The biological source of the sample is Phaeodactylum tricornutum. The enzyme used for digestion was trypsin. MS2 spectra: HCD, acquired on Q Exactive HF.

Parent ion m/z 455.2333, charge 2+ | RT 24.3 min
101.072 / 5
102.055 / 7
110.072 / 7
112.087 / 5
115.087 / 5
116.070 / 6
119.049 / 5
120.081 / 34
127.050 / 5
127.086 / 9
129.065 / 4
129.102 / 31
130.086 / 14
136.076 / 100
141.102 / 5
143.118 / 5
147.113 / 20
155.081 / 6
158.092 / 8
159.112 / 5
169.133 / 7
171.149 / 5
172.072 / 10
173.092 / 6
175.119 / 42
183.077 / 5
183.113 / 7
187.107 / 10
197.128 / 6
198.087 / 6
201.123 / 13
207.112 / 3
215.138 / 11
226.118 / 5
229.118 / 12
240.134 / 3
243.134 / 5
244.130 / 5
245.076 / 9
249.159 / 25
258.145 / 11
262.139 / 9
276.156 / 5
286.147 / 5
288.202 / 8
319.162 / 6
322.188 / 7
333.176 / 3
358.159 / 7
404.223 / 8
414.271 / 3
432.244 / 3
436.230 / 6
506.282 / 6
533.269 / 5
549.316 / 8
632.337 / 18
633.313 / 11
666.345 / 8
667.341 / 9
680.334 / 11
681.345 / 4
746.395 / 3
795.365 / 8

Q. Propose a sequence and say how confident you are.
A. GSVYALGDK, 90%

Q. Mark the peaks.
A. 136.08 -> imm Y; 129.10 -> y_1-H2O; 147.11 -> y_1; 130.09 -> y_1-NH3; 262.14 -> y_2; 666.35 -> y_6; 319.16 -> y_3; 226.12 -> b_3-H2O; 127.05 -> b_2-H2O; 244.13 -> b_3; 432.24 -> y_4

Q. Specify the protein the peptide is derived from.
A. Rieske domain-containing protein (PTTT1_LOCUS2448, A0A8J9X0V7), residues 34 to 42.

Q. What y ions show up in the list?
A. y1, y2, y3, y4 and y6.